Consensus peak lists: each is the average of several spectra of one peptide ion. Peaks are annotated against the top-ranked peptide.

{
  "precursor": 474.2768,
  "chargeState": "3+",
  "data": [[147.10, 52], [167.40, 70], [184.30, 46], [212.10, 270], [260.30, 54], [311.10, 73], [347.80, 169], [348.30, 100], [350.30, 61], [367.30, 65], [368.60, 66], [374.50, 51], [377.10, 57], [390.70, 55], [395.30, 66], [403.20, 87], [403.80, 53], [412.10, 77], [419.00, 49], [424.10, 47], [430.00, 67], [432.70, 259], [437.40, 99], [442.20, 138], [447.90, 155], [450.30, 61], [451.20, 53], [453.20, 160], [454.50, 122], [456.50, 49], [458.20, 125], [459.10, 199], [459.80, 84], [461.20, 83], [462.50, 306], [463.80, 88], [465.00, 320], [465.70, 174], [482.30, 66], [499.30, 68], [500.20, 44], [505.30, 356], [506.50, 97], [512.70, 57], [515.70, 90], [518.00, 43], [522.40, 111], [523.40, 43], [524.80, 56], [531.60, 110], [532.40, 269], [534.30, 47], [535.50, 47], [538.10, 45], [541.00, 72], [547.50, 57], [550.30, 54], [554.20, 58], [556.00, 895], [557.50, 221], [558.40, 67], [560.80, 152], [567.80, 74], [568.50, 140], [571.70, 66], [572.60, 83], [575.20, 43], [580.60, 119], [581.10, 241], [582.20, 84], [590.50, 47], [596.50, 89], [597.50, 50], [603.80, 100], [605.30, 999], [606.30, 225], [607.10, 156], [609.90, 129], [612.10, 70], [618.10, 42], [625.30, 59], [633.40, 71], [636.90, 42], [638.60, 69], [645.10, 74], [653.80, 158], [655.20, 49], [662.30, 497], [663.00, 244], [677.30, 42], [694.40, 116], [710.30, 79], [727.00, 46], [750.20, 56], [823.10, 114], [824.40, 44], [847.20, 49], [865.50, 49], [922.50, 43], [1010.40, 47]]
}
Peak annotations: 147.10 y1, 260.30 y2, 458.20 y4, 557.50 y5, 694.40 y6, 347.80 y6++, 922.50 y8, 505.30 y9++, 556.00 y10++, 605.30 y11++, 662.30 y12++, 442.20 y12+++, 212.10 b2, 311.10 b3, 499.30 b5, 432.70 b8++, 558.40 y5 isotope
Putative peptide: PNVTSVEHVVVLK
Certainty: 0.99
Matched intensity: 37%; Bond coverage: 10 of 12; Species: Escherichia coli; Order not shown by the fragments: V6-E7

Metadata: The sample analysed here came from Escherichia coli. Which fragmentation method? CID. Fragments were measured at unit resolution, so match them within 0.5 m/z.